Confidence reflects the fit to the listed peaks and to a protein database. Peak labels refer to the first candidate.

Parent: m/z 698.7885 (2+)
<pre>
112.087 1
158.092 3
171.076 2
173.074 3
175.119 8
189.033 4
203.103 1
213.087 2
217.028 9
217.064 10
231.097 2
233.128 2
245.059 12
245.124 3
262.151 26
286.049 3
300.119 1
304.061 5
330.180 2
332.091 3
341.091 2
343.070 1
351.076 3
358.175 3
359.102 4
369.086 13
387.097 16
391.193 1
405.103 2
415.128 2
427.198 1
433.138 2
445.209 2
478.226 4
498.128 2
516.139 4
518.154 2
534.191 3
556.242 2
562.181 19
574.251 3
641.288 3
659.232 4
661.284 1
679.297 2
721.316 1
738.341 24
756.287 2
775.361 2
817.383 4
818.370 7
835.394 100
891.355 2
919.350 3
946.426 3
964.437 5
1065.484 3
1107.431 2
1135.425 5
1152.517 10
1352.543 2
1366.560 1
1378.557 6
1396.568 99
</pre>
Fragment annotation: 175.119 y1 +R, 262.151 y2 +S, 391.193 y3 +E, 478.226 y4 +S, 641.288 y5 +Y, 738.341 y6 +P, 835.394 y7 +P, 964.437 y8 +E, 1065.484 y9 +T, 1152.517 y10 +S, 245.059 b2 +M(+15.99)D(-18.01), 332.091 b3 +S, 433.138 b4 +T, 562.181 b5 +E, 659.232 b6 +P, 756.287 b7 +P, 919.350 b8 +Y, 1135.425 b10 +SE, 158.092 y1-17, 245.124 y2-17, 721.316 y6-17, 817.383 y7-18, 818.370 y7-17, 946.426 y8-18, 415.128 b4-18, 217.064 a2, 891.355 a8, 1107.431 a10, 1396.568 precursor, 203.103 int TE-28, 213.087 int TE-18, 231.097 int TE, 358.175 int PPY, 445.209 int PPYS, 574.251 int PPYSE, 661.284 int PPYSES, 112.087 immonium R-17
Interpretation: M(+15.99)D(-18.01)STEPPYSESR [90%]
Modifications: oxidation on M1 and dehydration on D2
Formula: C57H85N15O24S
Share of listed intensity explained: 80%
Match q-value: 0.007
Observed mass: 1395.562 Da

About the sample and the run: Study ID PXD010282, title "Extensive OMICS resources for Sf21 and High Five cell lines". The study's record names Spodoptera frugiperda and Trichoplusia ni. The sample: strain: Sf21; material: cells; extract: tryptic peptides, high pH reversed-phase prefractionated; method: MaxQuant Andromeda peak list, HCD FTMS. Proteolysis: trypsin. Fragment peaks have been charge-reduced to 1+ wherever their charge could be determined.